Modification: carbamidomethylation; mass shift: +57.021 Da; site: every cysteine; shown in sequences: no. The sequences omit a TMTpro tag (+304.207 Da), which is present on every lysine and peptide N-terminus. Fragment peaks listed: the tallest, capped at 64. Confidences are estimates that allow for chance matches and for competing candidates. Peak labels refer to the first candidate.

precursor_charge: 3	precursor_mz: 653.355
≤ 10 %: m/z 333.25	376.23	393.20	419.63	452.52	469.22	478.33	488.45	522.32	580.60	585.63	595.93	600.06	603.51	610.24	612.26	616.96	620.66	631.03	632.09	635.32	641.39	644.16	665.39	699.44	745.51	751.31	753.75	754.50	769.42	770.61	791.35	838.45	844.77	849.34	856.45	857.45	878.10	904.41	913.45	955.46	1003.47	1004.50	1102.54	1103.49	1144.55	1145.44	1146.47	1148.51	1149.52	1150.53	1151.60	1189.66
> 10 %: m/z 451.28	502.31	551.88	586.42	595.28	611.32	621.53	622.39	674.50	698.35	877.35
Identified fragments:
ion	m/z
b9-H2O++	621.53
b7++	551.88
b6++	502.31
y3+	698.35
y1+	451.28
y2+	611.32
b10++	674.50
b8-H2O++	586.42
b8++	595.28
y5+	856.45
y4+	769.42
b9++	631.03
b7+	1102.54
b5+	904.41
y3+ 13C	699.44
b10-H2O++	665.39
b6+	1003.47
y5-H2O+	838.45
b11++	754.50
y2+ 13C	612.26
y6++	478.33
y6+	955.46
y5+ 13C	857.45
b6+ 13C	1004.50
b7+ 13C	1103.49
y4+ 13C	770.61
Call: NNEELVVSASCK (99%)
Modifications: only the fixed ones | Theoretical neutral mass: 1957.0436 Da | Share of listed intensity explained: 69% | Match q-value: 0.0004 | Species: Homo sapiens | Order not shown by the fragments: N1-L5

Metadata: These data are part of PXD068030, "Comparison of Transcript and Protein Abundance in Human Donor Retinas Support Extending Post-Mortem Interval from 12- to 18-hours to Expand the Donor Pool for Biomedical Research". The biological source of the sample is Homo sapiens. Recorded for this sample: material: retina (macular punch inferior to fovea); mixed in multiplex: post-mortem interval 12 h and 18 h, 7 donors; fraction: high pH fraction 22% acetonitrile. Digestion was done with trypsin. Acquired on Orbitrap Eclipse with CID. Fragments were measured at unit resolution, so match them within 0.5 m/z.